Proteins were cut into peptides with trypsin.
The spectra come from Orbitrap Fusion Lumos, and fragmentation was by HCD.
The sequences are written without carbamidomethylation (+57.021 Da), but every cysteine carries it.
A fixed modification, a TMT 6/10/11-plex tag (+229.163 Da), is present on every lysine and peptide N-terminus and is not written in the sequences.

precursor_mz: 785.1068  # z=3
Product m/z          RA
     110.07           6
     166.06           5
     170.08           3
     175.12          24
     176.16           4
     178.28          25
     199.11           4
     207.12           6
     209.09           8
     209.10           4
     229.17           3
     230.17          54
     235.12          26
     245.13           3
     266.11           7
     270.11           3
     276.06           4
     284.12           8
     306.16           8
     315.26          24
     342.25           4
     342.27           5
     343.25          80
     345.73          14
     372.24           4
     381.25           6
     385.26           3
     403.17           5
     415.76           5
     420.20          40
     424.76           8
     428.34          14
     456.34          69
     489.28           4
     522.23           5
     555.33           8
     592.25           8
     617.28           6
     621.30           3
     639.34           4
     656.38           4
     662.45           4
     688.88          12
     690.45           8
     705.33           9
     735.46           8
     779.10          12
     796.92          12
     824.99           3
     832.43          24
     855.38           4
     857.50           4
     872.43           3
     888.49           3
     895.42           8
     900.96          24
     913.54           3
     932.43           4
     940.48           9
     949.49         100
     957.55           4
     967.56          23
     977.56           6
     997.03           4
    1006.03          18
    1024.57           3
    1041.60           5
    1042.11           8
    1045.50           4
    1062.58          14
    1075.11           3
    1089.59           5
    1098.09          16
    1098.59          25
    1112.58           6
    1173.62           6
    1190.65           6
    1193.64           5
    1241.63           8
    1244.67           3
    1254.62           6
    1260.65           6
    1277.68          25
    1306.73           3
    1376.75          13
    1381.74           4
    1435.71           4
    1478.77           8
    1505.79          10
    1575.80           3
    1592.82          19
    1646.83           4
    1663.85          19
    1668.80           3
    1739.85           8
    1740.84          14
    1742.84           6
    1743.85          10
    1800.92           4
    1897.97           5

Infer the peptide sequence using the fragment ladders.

Precursor neutral mass is 2352.299 Da (m/z 785.1068, charge state 3+).

y ladder, starting at 19.018 for water plus a proton, read from the C-terminus:
y1 175.12: +156.10 = R
y2 306.16: +131.04 = M
y3 420.20: +114.04 = N
y5 592.25: +172.05 = possibly D + G
y6 705.33: +113.08 = L/I
y7 1062.58: +357.25 = K(+229.16)
y8 1190.65: +128.07 = Q
y9 1277.68: +87.03 = S
y10 1376.75: +99.07 = V
y11 1505.79: +129.04 = E
y12 1592.82: +87.03 = S
y13 1663.85: +71.03 = A
y14 1800.92: +137.07 = H
y15 1897.97: +97.05 = P
Taking the last y ion from MH+ leaves 455.34 = maybe L/I + L/I, after taking off the terminal +229.16

b series from the N-terminal end, starting value H+ (1.007):
b1 343.25: +342.24 = L/I with the terminal +229.16
b2 456.34: +113.09 = L/I
b4 690.45: +234.11 = possibly A + Y, or F + S, or H + P
b ion 977.56: +287.11 = possibly T + W

These singly charged ions give only part of the sequence: LLPHASEVSQKL<gap 172.05>NMR. Mass does not tell L from I, so L stands for either.

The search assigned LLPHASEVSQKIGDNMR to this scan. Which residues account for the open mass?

- GD: calculated 172.048, observed 172.05
Whole peptide: calculated 2352.299 Da, measured 2352.299.

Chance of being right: 99%
Matched peaks: 110.07 -> immonium H, 175.12 -> y1+, 207.12 -> int(PH-CO), 209.10 -> int(HA), 230.17 -> intact tag, 235.12 -> int(PH), 306.16 -> y2+, 315.26 -> a1+, 343.25 -> b1+, 345.73 -> b4++, 372.24 -> b5-H2O++, 381.25 -> b5++, 403.17 -> y3-NH3+, 415.76 -> b6-H2O++, 420.20 -> y3+, 424.76 -> b6++, 428.34 -> a2+, 456.34 -> b2+, 489.28 -> b7++, 522.23 -> int(PHASE), 592.25 -> y5+, 621.30 -> int(PHASEV), 639.34 -> y9++, 662.45 -> a4+, 688.88 -> y10++, 690.45 -> b4+, 705.33 -> y6+, 779.10 -> precursor-H2O+++, 796.92 -> y12++, 824.99 -> b11++, 832.43 -> y13++, 900.96 -> y14++, 940.48 -> y15-H2O++, 949.49 -> y15++, 967.56 -> b14++, 977.56 -> b7+, 997.03 -> y16-H2O++, 1006.03 -> y16++, 1024.57 -> b15++, 1062.58 -> y7+, 1173.62 -> y8-NH3+, 1190.65 -> y8+, 1260.65 -> y9-NH3+, 1277.68 -> y9+, 1376.75 -> y10+, 1505.79 -> y11+, 1575.80 -> y12-NH3+, 1592.82 -> y12+, 1646.83 -> y13-NH3+, 1663.85 -> y13+, 1800.92 -> y14+, 1897.97 -> y15+